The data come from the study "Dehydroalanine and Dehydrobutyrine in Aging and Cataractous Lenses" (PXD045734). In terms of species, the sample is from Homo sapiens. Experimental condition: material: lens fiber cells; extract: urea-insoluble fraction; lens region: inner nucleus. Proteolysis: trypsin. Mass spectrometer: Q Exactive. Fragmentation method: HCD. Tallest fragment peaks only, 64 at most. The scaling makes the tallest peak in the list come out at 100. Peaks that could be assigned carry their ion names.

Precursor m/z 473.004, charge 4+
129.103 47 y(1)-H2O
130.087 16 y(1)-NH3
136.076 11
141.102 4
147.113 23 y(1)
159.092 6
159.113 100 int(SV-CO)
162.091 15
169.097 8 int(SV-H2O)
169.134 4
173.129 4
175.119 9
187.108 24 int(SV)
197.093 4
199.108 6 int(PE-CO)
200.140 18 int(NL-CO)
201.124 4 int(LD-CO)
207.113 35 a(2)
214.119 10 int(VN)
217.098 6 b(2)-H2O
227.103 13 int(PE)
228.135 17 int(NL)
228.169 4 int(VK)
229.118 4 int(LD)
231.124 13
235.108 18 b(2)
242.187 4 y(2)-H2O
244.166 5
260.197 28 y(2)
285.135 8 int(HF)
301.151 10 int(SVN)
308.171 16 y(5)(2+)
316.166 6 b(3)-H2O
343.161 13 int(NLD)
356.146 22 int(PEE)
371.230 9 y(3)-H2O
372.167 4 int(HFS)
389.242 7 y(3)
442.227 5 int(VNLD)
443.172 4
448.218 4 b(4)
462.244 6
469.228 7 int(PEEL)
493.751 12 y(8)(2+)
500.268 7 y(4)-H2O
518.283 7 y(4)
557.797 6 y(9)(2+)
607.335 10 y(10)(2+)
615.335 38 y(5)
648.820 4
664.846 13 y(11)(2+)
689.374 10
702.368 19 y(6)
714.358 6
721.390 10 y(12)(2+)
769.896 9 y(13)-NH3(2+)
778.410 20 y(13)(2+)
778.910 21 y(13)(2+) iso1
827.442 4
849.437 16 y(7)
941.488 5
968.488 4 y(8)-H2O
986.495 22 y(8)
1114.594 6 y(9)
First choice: FSVNLDVKHFSPEELK
Certainty: 0.99
Modified residues: none
Molecular formula: C87H133N21O26
Calculated mass: 1887.9731 Da
Explained intensity: 86%
Source protein: Alpha-crystallin B chain (CRYAB, P02511)
Location: 75-90
Species: Homo sapiens
Order not fixed by the main ion series: F1-S2